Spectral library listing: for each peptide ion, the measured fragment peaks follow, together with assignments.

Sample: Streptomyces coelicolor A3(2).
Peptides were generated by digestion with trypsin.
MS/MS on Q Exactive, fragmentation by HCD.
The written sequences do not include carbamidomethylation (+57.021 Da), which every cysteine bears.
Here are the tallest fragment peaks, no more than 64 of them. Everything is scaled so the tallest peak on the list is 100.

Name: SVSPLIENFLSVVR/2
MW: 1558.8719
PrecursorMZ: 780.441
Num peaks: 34
110.072 11
120.080 47 immonium F
129.101 31
136.075 11
147.896 9
154.769 8
157.096 13 internal SP-CO
159.111 62 a2
175.118 40 y1
183.148 70 internal PL-CO
185.091 17 internal SP
187.106 36 b2
201.122 13 internal LS
211.143 68 internal PL
219.682 8
224.686 9
241.135 8
270.178 9
280.163 14 internal SPL-H2O
298.174 20 internal SPL
301.437 10
324.228 10 internal PLI
338.029 10
460.286 18 y4
546.275 9
573.373 14 y5
643.865 15 y11++
720.430 35 y6
723.544 11
834.475 59 y7
963.518 100 y8
1076.590 73 y9
1077.609 20
1286.735 16 y11
Chance of being right: 0.99

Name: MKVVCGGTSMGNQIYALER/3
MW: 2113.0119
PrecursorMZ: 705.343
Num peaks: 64
101.071 9 immonium Q
104.053 14 immonium M
110.071 16
112.086 2 immonium R-NH3
116.070 3
120.080 8
127.049 3
129.066 3
129.101 44
130.064 3
133.042 5 immonium C(cam)
136.075 24 immonium Y
143.080 3
150.551 2
157.132 3
158.092 8 y1-NH3
159.090 10
160.116 2
172.071 5 internal GN
175.117 30 y1
178.051 4
183.148 4
185.164 4
199.415 2
200.138 2
201.086 3
207.111 10 internal YA-CO
210.023 3
225.873 2
226.080 9
235.106 10 internal YA
243.107 3 internal NQ
243.131 3 internal LE
256.163 4
260.140 3 b2
262.138 2
277.151 4 internal IY
283.102 4
287.131 4 y2-NH3
300.129 4 internal GNQ
303.112 2 internal MGN
304.159 5 y2
316.095 3
348.187 4 internal IYA
359.208 8 b3
387.442 3
417.242 12 y3
458.278 3 b4
488.279 27 y4
634.314 4 y5-NH3
651.341 100 y5
661.313 3
764.424 37 y6
789.950 3
795.400 9
805.392 3
876.450 3
892.490 2 y7
893.467 4
920.429 4 b9
1006.524 3 y8
1063.542 8 y9
1222.514 3
1920.545 3
Chance of being right: 0.98